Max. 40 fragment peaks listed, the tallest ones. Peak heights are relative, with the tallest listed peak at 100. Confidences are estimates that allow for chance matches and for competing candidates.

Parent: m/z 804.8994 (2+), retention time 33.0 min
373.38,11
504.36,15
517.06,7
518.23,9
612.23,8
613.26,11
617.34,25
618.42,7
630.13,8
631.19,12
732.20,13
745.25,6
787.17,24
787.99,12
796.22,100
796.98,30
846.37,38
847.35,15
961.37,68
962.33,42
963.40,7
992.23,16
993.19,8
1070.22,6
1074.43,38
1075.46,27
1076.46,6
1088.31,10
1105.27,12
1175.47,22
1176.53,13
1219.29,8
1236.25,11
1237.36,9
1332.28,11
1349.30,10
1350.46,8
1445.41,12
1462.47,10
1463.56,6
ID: none found
Precursor neutral mass: 1607.784 Da

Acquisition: The sample analysed here came from Arabidopsis thaliana. The study maps in vivo phosphorylation sites of the Arabidopsis clock protein TOC1. A Myc-tagged N-terminal portion of TOC1, wild type or a mutant (S194A, S201A, T204A), was expressed in tobacco leaves, immunoprecipitated, separated by SDS-PAGE, and gel bands were analysed by mass spectrometry. Sample conditions: material: leaf; extract: anti-Myc immunoprecipitate, SDS-PAGE gel band. Proteins were cut into peptides with trypsin. The instrument was LTQ Orbitrap, and the fragmentation method was CID. MS2 resolution: low (0.5 m/z tolerance).